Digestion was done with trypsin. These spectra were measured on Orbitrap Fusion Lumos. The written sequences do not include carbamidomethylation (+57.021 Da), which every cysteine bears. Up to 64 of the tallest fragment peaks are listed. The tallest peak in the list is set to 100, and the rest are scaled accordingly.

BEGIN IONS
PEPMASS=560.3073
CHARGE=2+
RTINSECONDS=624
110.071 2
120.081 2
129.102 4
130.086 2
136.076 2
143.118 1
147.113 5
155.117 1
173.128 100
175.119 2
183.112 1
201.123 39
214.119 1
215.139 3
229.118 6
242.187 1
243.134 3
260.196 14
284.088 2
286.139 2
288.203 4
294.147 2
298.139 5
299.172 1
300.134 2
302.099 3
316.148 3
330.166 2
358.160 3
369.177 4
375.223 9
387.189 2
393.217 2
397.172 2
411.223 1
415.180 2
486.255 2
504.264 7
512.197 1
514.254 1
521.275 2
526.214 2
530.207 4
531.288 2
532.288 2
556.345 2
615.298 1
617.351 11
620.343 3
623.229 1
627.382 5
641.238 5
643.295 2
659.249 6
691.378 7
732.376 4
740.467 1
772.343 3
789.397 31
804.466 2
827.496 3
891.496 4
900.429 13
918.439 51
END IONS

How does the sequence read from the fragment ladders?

The precursor is at m/z 560.3073, its charge is 2+, and its neutral mass is 1118.600 Da.

Beginning at water plus a proton (19.018), read the y ions from the C-terminus:
y1 147.113: +128.095 = K
y2 294.147: +147.034 = M(+15.99)
y3 393.217: +99.070 = V
y4 521.275: +128.058 = Q
y5 620.343: +99.068 = V
y6 691.378: +71.035 = A
y7 804.466: +113.088 = L/I
y8 891.496: +87.030 = S
Last y ion to MH+: 228.11 = a gap that could be D + L/I, or E + V, or M + P

Reading the b ions from the N-terminus, with a proton (1.007) as the start:
b2 229.118: +228.111 = a gap that could be D + L/I, or E + V, or M + P
b3 316.148: +87.030 = S

Putting the steps together: (228.111 Da)SLAVQVM[Oxidation]K. This is not a full sequence. L is written for L/I.

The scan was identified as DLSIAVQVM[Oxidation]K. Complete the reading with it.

228.111 = DL (calculated 228.111)
Peptide mass: 1118.601 Da (calculated).

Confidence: secure
Assignments:
129.102	y1-H2O
130.086	y1-NH3
147.113	y1
201.123	a2
229.118	b2
294.147	y2
298.139	b3-H2O
299.172	internal AVQ
316.148	b3
393.217	y3
411.223	b4-H2O
521.275	y4
556.345	y5-CH4SO
620.343	y5
627.382	y6-CH4SO
691.378	y6
740.467	y7-CH4SO
804.466	y7
827.496	y8-CH4SO
891.496	y8